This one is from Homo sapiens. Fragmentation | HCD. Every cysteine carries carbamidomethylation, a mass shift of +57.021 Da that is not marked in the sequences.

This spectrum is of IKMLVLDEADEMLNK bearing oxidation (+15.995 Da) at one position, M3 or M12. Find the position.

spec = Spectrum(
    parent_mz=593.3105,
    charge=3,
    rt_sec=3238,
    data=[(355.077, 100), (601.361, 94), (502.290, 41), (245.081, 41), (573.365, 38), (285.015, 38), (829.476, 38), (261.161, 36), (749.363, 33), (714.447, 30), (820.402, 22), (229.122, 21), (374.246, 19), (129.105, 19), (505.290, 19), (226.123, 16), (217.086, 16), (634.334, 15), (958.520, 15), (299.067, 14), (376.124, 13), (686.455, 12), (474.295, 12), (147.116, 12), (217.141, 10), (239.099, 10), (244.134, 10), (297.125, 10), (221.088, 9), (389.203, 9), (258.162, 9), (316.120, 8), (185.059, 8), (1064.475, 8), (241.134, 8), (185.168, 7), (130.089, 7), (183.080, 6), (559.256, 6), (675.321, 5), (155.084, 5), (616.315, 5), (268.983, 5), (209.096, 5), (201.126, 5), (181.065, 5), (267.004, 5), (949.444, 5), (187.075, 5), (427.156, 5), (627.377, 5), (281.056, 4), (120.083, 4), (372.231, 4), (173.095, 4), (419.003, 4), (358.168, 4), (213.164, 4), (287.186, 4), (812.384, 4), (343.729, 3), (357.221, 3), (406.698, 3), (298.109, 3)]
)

Modified at M3: IKM[+15.9949]LVLDEADEMLNK. Looking at y4 at 505.290, y6 at 749.363 and y7 at 820.402, the match is with M3, not with M12.

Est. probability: 99%
Ions assigned: 129.105 y1-H2O; 130.089 y1-NH3; 147.116 y1; 244.134 y2-NH3; 261.161 y2; 298.109 int(DEA-H2O); 316.120 int(DEA); 357.221 y3-NH3; 358.168 int(LDE); 374.246 y3; 376.124 int(DEM); 505.290 y4; 634.334 y5; 749.363 y6; 820.402 y7; 949.444 y8; 1064.475 y9